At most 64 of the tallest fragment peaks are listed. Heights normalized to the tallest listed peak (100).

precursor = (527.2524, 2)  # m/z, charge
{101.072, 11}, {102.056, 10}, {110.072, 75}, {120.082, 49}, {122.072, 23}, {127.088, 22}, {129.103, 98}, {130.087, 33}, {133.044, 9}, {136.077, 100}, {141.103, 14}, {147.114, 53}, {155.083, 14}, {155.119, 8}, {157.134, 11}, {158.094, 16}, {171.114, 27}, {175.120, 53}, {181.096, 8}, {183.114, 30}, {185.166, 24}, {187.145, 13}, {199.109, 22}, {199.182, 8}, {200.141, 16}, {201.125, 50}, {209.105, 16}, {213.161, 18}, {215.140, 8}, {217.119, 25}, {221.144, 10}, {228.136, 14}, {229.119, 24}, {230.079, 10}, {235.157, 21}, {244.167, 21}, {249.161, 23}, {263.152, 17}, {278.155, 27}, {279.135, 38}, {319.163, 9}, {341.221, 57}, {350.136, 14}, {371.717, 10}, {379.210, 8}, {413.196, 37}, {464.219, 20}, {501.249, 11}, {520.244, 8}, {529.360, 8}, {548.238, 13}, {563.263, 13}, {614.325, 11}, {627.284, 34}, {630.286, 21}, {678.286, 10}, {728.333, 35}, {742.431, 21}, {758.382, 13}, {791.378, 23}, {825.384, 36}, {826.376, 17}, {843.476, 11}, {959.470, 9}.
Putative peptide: LDPTYGEMK
Assignment confidence: 0.99
Close rivals: none
Modified residues: none | Molecular formula: C46H72N10O16S | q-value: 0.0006 | Protein: Acetyl-CoA carboxylase (ACC1, A0A1D8PRR7) | Residues: 2086-2094 | Observed mass: 1052.490 Da
What each peak is:
Imm-E: 102.056
y1-H2O+: 129.103
y1-NH3+: 130.087
Imm-Y: 136.077
y1+: 147.114
a2+: 201.125
b2+: 229.119
y2+: 278.155
internal YGE: 350.136
y7++: 413.196
y4+: 464.219
internal PTYGE: 548.238
y5+: 627.284
y6+: 728.333
y7+: 825.384

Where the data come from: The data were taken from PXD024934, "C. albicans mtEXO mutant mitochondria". The sample material stems from Candida albicans. Conditions of this sample: material: isolated mitochondria; extract: FASP trypsin digest. The peptides result from digestion with trypsin. Fragment spectra were generated by HCD and measured on LTQ Orbitrap Elite.